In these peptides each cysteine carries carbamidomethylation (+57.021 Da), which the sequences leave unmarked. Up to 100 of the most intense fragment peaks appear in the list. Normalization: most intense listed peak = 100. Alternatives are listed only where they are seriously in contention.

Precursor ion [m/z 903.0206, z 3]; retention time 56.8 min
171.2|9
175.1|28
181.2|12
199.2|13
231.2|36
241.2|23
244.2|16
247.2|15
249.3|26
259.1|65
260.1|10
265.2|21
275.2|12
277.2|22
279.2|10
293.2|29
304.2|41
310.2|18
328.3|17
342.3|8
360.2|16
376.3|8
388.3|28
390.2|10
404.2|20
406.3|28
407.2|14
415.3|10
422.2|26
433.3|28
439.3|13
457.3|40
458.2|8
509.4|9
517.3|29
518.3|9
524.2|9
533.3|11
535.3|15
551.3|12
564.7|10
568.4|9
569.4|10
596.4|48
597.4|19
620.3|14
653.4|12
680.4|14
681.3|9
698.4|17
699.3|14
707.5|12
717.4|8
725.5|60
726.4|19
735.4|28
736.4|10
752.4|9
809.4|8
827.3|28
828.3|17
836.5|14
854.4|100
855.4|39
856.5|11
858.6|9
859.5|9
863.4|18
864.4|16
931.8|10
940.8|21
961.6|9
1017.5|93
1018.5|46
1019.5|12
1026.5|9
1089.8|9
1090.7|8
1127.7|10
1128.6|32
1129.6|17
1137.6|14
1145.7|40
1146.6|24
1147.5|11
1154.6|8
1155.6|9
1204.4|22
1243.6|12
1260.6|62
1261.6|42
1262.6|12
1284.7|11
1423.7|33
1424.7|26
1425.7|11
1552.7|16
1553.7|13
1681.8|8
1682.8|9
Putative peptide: EFEEYEPTEEYDQYEEYEER via the M+1 peak 0.70; EFEEYEPTEEYDQ[Deamidated]YEEYEER 0.15; something unlisted 0.15
Protein match: Titin (TTN, Q8WZ42); Residues: 10682-10701; Species: Homo sapiens
Peaks accounted for (top candidate):
mz,ion
175.1,y1
304.2,y2
433.3,y3
596.4,y4
725.5,y5
854.4,y6
1017.5,y7
509.4,y7^2+
1145.7,y8
1260.6,y9
1423.7,y10
1552.7,y11
1681.8,y12
940.8,y14^2+
277.2,b2
406.3,b3
535.3,b4
698.4,b5
827.3,b6
1154.6,b9
1137.6,b17^2+
415.3,y3-H2O
388.3,b3-H2O
517.3,b4-H2O
680.4,b5-H2O
809.4,b6-H2O
249.3,a2
836.5,y6-H2O or b13-H2O^2+
1128.6,b17-H2O^2+ or y8-NH3
518.3,b4-H2O M+1
597.4,y4 M+1
726.4,y5 M+1
828.3,b6 M+1
855.4,y6 M+1
1018.5,y7 M+1
1146.6,y8 M+1
1261.6,y9 M+1
1424.7,y10 M+1
1553.7,y11 M+1
1682.8,y12 M+1

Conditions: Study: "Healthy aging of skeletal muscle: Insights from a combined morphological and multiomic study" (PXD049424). Material from Homo sapiens was analysed. Sample details: material: skeletal muscle biopsy; clinical group: healthy (no neuromuscular disorder); extract: whole tissue protein lysate, tryptic digest. The digestion used trypsin. Acquisition details: instrument Orbitrap Fusion Lumos, fragmentation HCD. Expect fragment mass errors of up to 0.5 m/z.